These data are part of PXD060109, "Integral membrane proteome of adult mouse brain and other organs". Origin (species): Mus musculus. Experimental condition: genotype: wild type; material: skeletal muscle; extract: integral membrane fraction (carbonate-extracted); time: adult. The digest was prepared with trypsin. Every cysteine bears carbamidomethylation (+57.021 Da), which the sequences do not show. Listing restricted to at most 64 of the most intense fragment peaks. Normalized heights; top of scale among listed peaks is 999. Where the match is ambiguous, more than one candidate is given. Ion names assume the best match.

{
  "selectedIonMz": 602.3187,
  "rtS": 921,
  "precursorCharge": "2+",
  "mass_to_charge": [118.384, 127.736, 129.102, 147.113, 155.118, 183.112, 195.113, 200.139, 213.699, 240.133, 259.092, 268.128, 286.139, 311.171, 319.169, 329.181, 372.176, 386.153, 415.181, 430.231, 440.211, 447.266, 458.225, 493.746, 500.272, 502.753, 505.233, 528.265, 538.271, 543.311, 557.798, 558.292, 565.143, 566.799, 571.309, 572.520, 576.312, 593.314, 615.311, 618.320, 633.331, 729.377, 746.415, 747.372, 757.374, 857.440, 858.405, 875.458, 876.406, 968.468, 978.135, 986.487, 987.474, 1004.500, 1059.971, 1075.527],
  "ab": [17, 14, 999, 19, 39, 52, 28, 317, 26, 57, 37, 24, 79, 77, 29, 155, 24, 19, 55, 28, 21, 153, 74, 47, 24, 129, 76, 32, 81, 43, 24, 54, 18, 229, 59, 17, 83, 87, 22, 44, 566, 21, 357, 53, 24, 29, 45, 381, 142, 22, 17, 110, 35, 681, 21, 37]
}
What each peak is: 147.113 -> y(1), 447.266 -> y(4), 576.312 -> y(5), 633.331 -> y(6), 746.415 -> y(7), 875.458 -> y(8), 1004.500 -> y(9), 502.753 -> y(9)(2+), 566.799 -> y(10)(2+), 200.139 -> b(2), 329.181 -> b(3), 458.225 -> b(4), 571.309 -> b(5), 757.374 -> b(7), 129.102 -> y(1)-H2O, 558.292 -> y(5)-H2O, 857.440 -> y(8)-H2O, 986.487 -> y(9)-H2O, 987.474 -> y(9)-NH3, 493.746 -> y(9)-H2O(2+), 557.798 -> y(10)-H2O(2+), 183.112 -> b(2)-NH3, 311.171 -> b(3)-H2O, 440.211 -> b(4)-H2O, 430.231 -> a(4), 543.311 -> a(5), 729.377 -> a(7), 593.314 -> parent-H2O(2+), 259.092 -> internal-EE, 372.176 -> internal-EEL, 500.272 -> internal-KEEL
Assignment: AKEELGEGSRK (prob. 0.99)
Modified residues: none; Calculated monoisotopic mass: 1202.6255 Da; Matched intensity: 83%; Bonds covered: 8 of 10; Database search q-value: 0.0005; From protein: Trimeric intracellular cation channel type A (Tmem38a, Q3TMP8); Taxon: Mus musculus; Order not fixed by the main ion series: G8-R10